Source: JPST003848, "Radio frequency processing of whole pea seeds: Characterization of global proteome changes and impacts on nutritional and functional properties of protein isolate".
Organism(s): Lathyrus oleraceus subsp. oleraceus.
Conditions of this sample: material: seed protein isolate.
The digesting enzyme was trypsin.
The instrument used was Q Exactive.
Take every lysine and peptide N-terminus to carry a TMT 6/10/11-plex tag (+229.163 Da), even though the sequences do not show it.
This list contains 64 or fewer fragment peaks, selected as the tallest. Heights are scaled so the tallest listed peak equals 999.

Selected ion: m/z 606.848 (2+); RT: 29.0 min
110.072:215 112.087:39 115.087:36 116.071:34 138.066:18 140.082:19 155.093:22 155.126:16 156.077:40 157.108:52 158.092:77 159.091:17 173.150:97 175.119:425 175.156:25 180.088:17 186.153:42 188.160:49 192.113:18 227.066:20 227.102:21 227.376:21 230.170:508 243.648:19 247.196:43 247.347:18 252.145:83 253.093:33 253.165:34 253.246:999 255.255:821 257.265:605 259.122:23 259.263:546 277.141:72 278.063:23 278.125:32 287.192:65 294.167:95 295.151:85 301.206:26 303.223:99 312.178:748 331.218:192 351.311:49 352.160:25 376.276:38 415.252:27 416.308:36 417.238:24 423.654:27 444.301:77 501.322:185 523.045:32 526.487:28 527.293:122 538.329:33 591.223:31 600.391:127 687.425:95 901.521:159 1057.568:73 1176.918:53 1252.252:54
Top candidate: TIGVSVDHR (99%)
Chemical formula: C49[13C]4H90N15[15N]O16 | Monoisotopic mass: 1211.6825 Da | Intensity explained: 42% | Bond coverage: 7 of 8 | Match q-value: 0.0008 | Species: Pisum sativum | Measured neutral mass: 1211.681 Da | Order not shown by the fragments: V6-D7
Peak annotations: 312.178 (y2); 230.170 (tag ion); 175.119 (y1); 110.072 (imm H); 331.218 (b1); 501.322 (b3); 901.521 (b7); 600.391 (b4); 303.223 (a1); 294.167 (y2-H2O); 687.425 (b5); 295.151 (y2-NH3); 444.301 (b2); 158.092 (y1-NH3); 157.108 (y1-H2O); 112.087 (imm R-NH3); 416.308 (a2); 352.160 (VDH internal)